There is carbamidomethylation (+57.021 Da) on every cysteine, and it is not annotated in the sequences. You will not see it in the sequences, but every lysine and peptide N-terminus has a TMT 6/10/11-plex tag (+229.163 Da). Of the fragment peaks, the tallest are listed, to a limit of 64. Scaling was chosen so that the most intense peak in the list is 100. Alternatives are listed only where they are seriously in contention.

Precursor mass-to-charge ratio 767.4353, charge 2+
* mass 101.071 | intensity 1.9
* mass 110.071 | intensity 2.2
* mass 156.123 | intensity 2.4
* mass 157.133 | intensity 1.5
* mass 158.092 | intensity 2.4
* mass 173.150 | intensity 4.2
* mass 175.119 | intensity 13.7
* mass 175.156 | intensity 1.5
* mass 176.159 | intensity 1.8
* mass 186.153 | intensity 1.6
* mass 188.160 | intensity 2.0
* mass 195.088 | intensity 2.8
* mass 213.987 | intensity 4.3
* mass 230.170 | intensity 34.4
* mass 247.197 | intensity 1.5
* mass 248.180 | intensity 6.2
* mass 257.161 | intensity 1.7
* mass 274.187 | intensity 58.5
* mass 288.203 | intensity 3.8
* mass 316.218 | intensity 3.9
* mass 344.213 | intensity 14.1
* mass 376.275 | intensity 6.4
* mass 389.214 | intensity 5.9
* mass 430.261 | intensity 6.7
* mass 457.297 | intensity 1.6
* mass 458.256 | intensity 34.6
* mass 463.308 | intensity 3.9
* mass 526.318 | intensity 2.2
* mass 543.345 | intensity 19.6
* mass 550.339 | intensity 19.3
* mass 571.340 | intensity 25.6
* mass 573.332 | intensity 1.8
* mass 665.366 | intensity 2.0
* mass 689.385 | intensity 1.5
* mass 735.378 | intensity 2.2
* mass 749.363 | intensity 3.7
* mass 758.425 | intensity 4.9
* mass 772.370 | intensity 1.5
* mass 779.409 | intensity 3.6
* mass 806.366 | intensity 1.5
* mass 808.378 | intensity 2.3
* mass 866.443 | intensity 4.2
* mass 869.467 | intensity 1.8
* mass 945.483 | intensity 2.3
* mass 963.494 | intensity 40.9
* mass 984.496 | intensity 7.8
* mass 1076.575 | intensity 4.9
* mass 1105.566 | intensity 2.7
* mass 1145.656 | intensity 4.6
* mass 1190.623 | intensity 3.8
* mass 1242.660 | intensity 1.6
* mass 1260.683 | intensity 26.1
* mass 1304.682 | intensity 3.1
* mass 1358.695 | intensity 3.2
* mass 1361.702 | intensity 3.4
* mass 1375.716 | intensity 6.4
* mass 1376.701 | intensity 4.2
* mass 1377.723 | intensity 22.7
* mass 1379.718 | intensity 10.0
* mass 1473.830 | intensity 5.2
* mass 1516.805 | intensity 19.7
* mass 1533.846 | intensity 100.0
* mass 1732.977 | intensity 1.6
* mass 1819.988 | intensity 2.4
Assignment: NLSKEDDVR [99%]
PTMs: only the fixed ones
Molecular formula: C59[13C]8H114N16[15N]2O22
Precursor error: -0.2 ppm
Intensity explained: 29%
Backbone bonds with an ion: 5 of 8
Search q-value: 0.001
Protein match: Small ribosomal subunit protein eS6 (RPS6, P62753)
Taxon: Homo sapiens
Precursor neutral mass: 1532.856 Da
Peptide ends: one end was not made by the enzyme
Assignments:
* mass 101.071 | intensity 1.9 | annotation ?
* mass 110.071 | intensity 2.2 | annotation ?
* mass 156.123 | intensity 2.4 | annotation ?
* mass 157.133 | intensity 1.5 | annotation ?
* mass 158.092 | intensity 2.4 | annotation y1-17
* mass 173.150 | intensity 4.2 | annotation ?
* mass 175.119 | intensity 13.7 | annotation y1
* mass 175.156 | intensity 1.5 | annotation ?
* mass 176.159 | intensity 1.8 | annotation ?
* mass 186.153 | intensity 1.6 | annotation ?
* mass 188.160 | intensity 2.0 | annotation ?
* mass 195.088 | intensity 2.8 | annotation ?
* mass 213.987 | intensity 4.3 | annotation ?
* mass 230.170 | intensity 34.4 | annotation intact tag
* mass 247.197 | intensity 1.5 | annotation ?
* mass 248.180 | intensity 6.2 | annotation ?
* mass 257.161 | intensity 1.7 | annotation y2-17
* mass 274.187 | intensity 58.5 | annotation y2
* mass 288.203 | intensity 3.8 | annotation ?
* mass 316.218 | intensity 3.9 | annotation a1
* mass 344.213 | intensity 14.1 | annotation b1
* mass 376.275 | intensity 6.4 | annotation ?
* mass 389.214 | intensity 5.9 | annotation y3
* mass 430.261 | intensity 6.7 | annotation ?
* mass 457.297 | intensity 1.6 | annotation b2
* mass 458.256 | intensity 34.6 | annotation ?
* mass 463.308 | intensity 3.9 | annotation ?
* mass 526.318 | intensity 2.2 | annotation b3-18
* mass 543.345 | intensity 19.6 | annotation ?
* mass 550.339 | intensity 19.3 | annotation ?
* mass 571.340 | intensity 25.6 | annotation ?
* mass 573.332 | intensity 1.8 | annotation b6^2
* mass 665.366 | intensity 2.0 | annotation ?
* mass 689.385 | intensity 1.5 | annotation ?
* mass 735.378 | intensity 2.2 | annotation ?
* mass 749.363 | intensity 3.7 | annotation ?
* mass 758.425 | intensity 4.9 | annotation p-18^2
* mass 772.370 | intensity 1.5 | annotation ?
* mass 779.409 | intensity 3.6 | annotation ?
* mass 806.366 | intensity 1.5 | annotation ?
* mass 808.378 | intensity 2.3 | annotation ?
* mass 866.443 | intensity 4.2 | annotation ?
* mass 869.467 | intensity 1.8 | annotation ?
* mass 945.483 | intensity 2.3 | annotation ?
* mass 963.494 | intensity 40.9 | annotation ?
* mass 984.496 | intensity 7.8 | annotation ?
* mass 1076.575 | intensity 4.9 | annotation ?
* mass 1105.566 | intensity 2.7 | annotation ?
* mass 1145.656 | intensity 4.6 | annotation b6
* mass 1190.623 | intensity 3.8 | annotation ?
* mass 1242.660 | intensity 1.6 | annotation ?
* mass 1260.683 | intensity 26.1 | annotation b7
* mass 1304.682 | intensity 3.1 | annotation ?
* mass 1358.695 | intensity 3.2 | annotation ?
* mass 1361.702 | intensity 3.4 | annotation ?
* mass 1375.716 | intensity 6.4 | annotation ?
* mass 1376.701 | intensity 4.2 | annotation ?
* mass 1377.723 | intensity 22.7 | annotation ?
* mass 1379.718 | intensity 10.0 | annotation ?
* mass 1473.830 | intensity 5.2 | annotation ?
* mass 1516.805 | intensity 19.7 | annotation ?
* mass 1533.846 | intensity 100.0 | annotation ?
* mass 1732.977 | intensity 1.6 | annotation ?
* mass 1819.988 | intensity 2.4 | annotation ?

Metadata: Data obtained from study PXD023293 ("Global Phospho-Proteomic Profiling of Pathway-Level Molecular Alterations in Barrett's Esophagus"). The sample under study is from Homo sapiens. Sample conditions: material: esophageal biopsy; multiplexed: Barrett's esophagus, paired adjacent normal and non-Barrett's control biopsies. Proteins were cut into peptides with trypsin. Instrument of acquisition: Q Exactive HF-X. Peaks come from MaxQuant's processed lists, in which most multiply charged fragments are given as 1+.